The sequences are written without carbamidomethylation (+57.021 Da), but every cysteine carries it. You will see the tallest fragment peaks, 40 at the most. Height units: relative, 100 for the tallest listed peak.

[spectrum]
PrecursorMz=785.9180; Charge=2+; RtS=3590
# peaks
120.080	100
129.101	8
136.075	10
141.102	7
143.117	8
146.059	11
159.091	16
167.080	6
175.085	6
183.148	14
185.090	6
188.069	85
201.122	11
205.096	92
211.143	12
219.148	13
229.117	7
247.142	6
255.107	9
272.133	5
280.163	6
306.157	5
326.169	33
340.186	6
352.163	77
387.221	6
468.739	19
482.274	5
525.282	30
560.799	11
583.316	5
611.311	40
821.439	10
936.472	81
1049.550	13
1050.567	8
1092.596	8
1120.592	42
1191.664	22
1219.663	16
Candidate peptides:
1. DRPIEPLDLAVFW (prob. 0.99)
Chemical formula: C75H111N17O20 | Monoisotopic mass: 1569.8191 Da | Error: +1.5 ppm | Matched intensity: 80% | Bond coverage: 9 of 12 | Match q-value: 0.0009 | Termini: one end was not made by the enzyme
Fragment matches: 205.096 [y1+], 352.163 [y2+], 272.133 [b2+], 482.274 [b4+], 611.311 [b5+], 821.439 [b7+], 936.472 [b8+], 468.739 [b8++], 1049.550 [b9+], 525.282 [b9++], 1120.592 [b10+], 560.799 [b10++], 1219.663 [b11+], 255.107 [b2-NH3+], 583.316 [a5+], 1092.596 [a10+], 1191.664 [a11+], 183.148 [int PI-CO], 201.122 [int LD-CO], 211.143 [int PI], 219.148 [int VF-CO], 229.117 [int LD], 247.142 [int VF], 326.169 [int PLD], 340.186 [int PIE], 120.080 [F immonium], 159.091 [W immonium]

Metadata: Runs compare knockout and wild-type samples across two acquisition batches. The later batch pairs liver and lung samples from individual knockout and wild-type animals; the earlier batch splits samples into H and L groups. Sample conditions: genotype: wild type. The enzyme used for digestion was trypsin. For these spectra the fragmentation method was HCD.